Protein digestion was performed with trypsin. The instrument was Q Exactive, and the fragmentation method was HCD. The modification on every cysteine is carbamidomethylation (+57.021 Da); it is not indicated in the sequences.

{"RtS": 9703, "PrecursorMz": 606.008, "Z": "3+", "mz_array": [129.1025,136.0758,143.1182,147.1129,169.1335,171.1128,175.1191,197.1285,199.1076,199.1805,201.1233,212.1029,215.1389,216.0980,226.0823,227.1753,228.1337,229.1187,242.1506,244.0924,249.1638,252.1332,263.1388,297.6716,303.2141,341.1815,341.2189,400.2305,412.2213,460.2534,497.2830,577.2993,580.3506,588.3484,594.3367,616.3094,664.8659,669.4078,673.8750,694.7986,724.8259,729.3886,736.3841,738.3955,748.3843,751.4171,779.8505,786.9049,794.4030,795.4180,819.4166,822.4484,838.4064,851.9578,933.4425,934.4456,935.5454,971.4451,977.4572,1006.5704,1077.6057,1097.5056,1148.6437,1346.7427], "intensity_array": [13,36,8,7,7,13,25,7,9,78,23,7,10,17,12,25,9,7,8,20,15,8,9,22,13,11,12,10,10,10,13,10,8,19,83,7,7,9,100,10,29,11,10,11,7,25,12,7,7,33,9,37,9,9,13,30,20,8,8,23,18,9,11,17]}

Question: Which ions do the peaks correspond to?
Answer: y13²⁺ 673.88, a2 199.18, y7 822.45, Imm-Y 136.08, y15²⁺ 795.42, y6 751.42, b2 227.18, y9 1006.57, internal LD-CO 201.12, internal NE 244.09, y5 588.35, y10 1077.61, y13 1346.74, internal NE-CO 216.10, y2 303.21, y1-H2O 129.10, internal GL 171.11, internal NE-H2O 226.08, b3 341.22, y14²⁺ 738.40, y14-H2O²⁺ 729.39, internal PTAA 341.18, y11 1148.64, y3-H2O 400.23, internal PTAAA 412.22, internal IN 228.13, y16²⁺ 851.96, internal PT 199.11, internal GL-CO 143.12, y13-H2O²⁺ 664.87, internal LD 229.12, y1 147.11, y15-NH3²⁺ 786.90

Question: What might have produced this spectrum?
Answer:
- IINEPTAAALAYGLDRK (99%)

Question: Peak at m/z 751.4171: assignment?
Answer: Ion: y6. m/z: 751.4171. Corresponds to the last 6 residues (YGLDRK), charge 1+.

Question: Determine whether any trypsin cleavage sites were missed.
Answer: Missed sites: 1, after R16.